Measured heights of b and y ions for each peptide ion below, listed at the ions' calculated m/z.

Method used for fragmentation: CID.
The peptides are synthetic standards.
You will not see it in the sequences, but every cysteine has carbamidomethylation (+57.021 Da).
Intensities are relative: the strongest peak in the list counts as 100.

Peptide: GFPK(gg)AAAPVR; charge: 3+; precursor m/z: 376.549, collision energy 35
175.119	2	y1
186.124	11	y3 2+
205.097	22	b2
221.642	4	y4 2+
257.161	3	y5 2+
272.648	2	b4 2+
274.187	2	y2
292.679	2	y6 2+
308.166	10	b5 2+
343.685	9	b6 2+
371.240	30	y3
413.748	1	y7 2+
442.277	12	y4
462.275	100	y8 2+
513.314	4	y5
584.352	1	y6
615.325	3	b5
686.362	2	b6
757.399	2	b7

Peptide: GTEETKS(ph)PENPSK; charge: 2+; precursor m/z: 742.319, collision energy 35
234.145	10	y2
288.119	3	b3
323.656	4	b6 2+
331.198	56	y3
417.162	10	b4
445.241	31	y4
455.681	5	b8 2+
518.209	28	b5
574.283	4	y5
577.224	3	b10 2+
598.763	7	y10 2+
646.304	58	b6
663.285	11	y11 2+
671.336	100	y6
813.303	2	b7
838.334	27	y7
966.429	2	y8
1039.398	17	b9
1067.477	23	y9
1153.441	17	b10
1196.520	2	y10
1250.494	2	b11
1337.526	5	b12

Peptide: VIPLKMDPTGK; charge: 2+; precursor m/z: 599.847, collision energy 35
213.160	2	b2
402.235	18	y4
493.771	100	y9 2+
550.313	2	y10 2+
648.302	3	y6
776.397	3	y7
797.459	15	b7
986.534	16	y9

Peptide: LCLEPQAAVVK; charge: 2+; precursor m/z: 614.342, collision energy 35
246.181	7	y2
274.122	38	b2
345.250	4	y3
356.721	1	y7 2+
387.206	18	b3
416.287	4	y4
487.324	2	y5
516.249	49	b4
557.800	23	y10 2+
712.435	100	y7
812.397	3	b7
841.478	47	y8
883.434	5	b8
954.562	99	y9
982.503	8	b9
1081.571	6	b10